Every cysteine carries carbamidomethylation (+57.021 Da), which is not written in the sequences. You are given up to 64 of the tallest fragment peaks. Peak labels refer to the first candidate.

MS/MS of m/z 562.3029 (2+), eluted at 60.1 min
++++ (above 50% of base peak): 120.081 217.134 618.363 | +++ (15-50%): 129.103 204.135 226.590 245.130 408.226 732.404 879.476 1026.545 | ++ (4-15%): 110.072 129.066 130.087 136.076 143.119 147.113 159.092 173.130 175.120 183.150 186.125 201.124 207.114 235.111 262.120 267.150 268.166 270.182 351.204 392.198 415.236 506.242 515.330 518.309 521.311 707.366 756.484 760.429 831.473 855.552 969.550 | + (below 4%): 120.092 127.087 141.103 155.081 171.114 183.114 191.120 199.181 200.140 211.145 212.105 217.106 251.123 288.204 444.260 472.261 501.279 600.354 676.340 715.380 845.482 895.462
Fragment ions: y1 = 147.113, y2 = 204.135, y3 = 351.204, y4 = 408.226, y5 = 521.311, y6 = 618.363, y7 = 732.404, y8 = 879.476, y9 = 1026.545, b2 = 245.130, b3 = 392.198, b4 = 506.242, y1-H2O = 129.103, y1-NH3 = 130.087, y2-H2O = 186.125, y7-NH3 = 715.380, a2 = 217.134, internal LG-CO = 143.119, internal LG = 171.114, internal PL-CO = 183.150, internal PL = 211.145, internal NP = 212.105, internal FN = 262.120, internal PLG = 268.166, internal PLGF = 415.236, imm(F) = 120.081
Putative IDs:
#1 PFFNPLGFGK: 0.99
Molecular formula: C57H78N12O12; Monoisotopic mass: 1122.5862 Da; Matched intensity: 73%; Cleavages seen: 9 of 9; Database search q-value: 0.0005; Protein's organism: Arabidopsis thaliana; Stretches of unproven order: none

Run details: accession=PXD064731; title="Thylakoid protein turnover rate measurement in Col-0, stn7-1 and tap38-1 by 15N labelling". Taxonomy: Arabidopsis thaliana. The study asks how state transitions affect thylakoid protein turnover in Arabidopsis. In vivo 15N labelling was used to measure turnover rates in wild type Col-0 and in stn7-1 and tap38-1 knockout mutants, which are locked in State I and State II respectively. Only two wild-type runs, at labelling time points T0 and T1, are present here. The sample: strain: Col-0; genotype: wild type; treatment: 15N metabolic labelling. Proteolytic enzyme: trypsin. Setup: Orbitrap Exploris 240, HCD.